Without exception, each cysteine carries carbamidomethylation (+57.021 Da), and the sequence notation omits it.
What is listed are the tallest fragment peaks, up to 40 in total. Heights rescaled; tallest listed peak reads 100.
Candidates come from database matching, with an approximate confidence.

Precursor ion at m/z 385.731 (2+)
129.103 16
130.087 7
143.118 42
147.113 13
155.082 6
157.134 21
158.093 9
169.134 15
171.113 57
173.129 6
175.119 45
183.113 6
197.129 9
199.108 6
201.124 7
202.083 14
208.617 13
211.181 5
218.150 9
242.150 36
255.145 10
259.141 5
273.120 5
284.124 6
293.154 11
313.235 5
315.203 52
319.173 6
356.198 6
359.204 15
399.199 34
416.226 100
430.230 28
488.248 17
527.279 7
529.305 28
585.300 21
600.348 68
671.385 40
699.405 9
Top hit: VAALPGSR, 99%
Modifications: none
Intensity explained: 56%
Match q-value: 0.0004
Neutral mass: 769.447 Da
Order not shown by the fragments: G6-S7
Interpreted peaks:
129.103 16 none
130.087 7 none
143.118 42 a2+
147.113 13 none
155.082 6 internal-PG
157.134 21 none
158.093 9 y1-NH3+
169.134 15 none
171.113 57 b2+
173.129 6 none
175.119 45 y1+
183.113 6 none
197.129 9 none
199.108 6 none
201.124 7 none
202.083 14 none
208.617 13 y4++
211.181 5 none
218.150 9 none
242.150 36 b3+
255.145 10 none
259.141 5 none
273.120 5 none
284.124 6 none
293.154 11 none
313.235 5 none
315.203 52 none
319.173 6 y3+
356.198 6 none
359.204 15 none
399.199 34 y4-NH3+
416.226 100 y4+
430.230 28 none
488.248 17 none
527.279 7 none
529.305 28 none
585.300 21 none
600.348 68 y6+
671.385 40 y7+
699.405 9 none

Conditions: Sample: Moorella thermoacetica ATCC 39073. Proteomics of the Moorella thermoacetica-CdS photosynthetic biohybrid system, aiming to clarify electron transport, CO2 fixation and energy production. The sample: strain: ATCC 39073. The enzyme used for digestion was trypsin. Spectra were recorded on Orbitrap Fusion Lumos using HCD fragmentation.